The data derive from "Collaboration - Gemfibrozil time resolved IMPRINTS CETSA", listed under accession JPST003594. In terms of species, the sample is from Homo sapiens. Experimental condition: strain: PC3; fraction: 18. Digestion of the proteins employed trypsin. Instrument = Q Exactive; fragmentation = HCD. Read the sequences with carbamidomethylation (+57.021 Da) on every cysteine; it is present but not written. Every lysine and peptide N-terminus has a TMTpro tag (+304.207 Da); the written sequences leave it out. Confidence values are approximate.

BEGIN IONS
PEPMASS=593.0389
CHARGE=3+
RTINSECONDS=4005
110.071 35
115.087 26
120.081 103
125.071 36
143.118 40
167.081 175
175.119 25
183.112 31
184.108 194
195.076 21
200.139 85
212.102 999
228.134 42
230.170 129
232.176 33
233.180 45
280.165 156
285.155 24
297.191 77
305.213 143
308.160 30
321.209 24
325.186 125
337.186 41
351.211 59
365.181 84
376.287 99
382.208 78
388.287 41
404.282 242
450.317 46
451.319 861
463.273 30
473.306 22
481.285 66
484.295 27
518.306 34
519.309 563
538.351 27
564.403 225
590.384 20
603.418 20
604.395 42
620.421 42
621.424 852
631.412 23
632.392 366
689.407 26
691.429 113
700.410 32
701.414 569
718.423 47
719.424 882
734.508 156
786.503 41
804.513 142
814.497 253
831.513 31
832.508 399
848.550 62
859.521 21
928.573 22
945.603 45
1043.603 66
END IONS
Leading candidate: VDLSLPNIGIK
Chance of being right: 99%
Chemical formula: C69[13C]14H143N15[15N]4O22
Calculated mass: 1776.1006 Da
Error: -3.2 ppm
Explained intensity: 82%
Bond coverage: 10 of 10
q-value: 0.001
Organism: Homo sapiens
Stretches of unproven order: none
Assignments: internal PN-CO (184.108) | internal NI-CO (200.139) | internal PN (212.102) | internal NI (228.134) | internal NIG (285.155) | whole tag (305.213) | internal LPN (325.186) | a1 (376.287) | internal PNIG (382.208) | b1 (404.282) | y1 (451.319) | y6 2+ (473.306) | b2 (519.309) | y2 (564.403) | y3-H2O (603.418) | a3 (604.395) | y3 (621.424) | b3 (632.392) | a4 (691.429) | b4-H2O (701.414) | b4 (719.424) | y4 (734.508) | a5 (804.513) | b5-H2O (814.497) | b5 (832.508) | y5 (848.550) | y6-NH3 (928.573) | y6 (945.603) | b7 (1043.603)